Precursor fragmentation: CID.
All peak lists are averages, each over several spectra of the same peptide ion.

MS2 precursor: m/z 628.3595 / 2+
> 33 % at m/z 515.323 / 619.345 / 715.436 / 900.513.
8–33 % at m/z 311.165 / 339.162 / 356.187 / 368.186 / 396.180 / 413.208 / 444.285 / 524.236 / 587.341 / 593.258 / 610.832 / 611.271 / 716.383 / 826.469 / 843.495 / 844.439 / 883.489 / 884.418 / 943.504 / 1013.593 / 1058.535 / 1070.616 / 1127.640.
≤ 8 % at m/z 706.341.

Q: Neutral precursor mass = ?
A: The neutral mass is 1254.704 Da, from (m/z − 1.00728) × 2.

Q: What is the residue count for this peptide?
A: A total of 13 residues.

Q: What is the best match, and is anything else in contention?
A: QGGLGQSIAGIVR
Est. probability: 99%
Alternative assignments: none

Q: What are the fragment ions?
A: b4-NH3 339.162; b4 356.187; b5-NH3 396.180; b5 413.208; y4 444.285; y5 515.323; b6-NH3 524.236; b7-NH3 611.271; precursor-H2O^2 619.345; y7 715.436; y8-NH3 826.469; y8 843.495; y9-NH3 883.489; y9 900.513; y10 1013.593; y11 1070.616; y12 1127.640

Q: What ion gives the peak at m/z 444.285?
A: At m/z 444.285: y4, corresponding to the last 4 residues (GIVR), charge 1+.

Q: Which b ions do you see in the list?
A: b4 and b5.

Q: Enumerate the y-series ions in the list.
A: y4, y5, y7, y8, y9, y10, y11 and y12.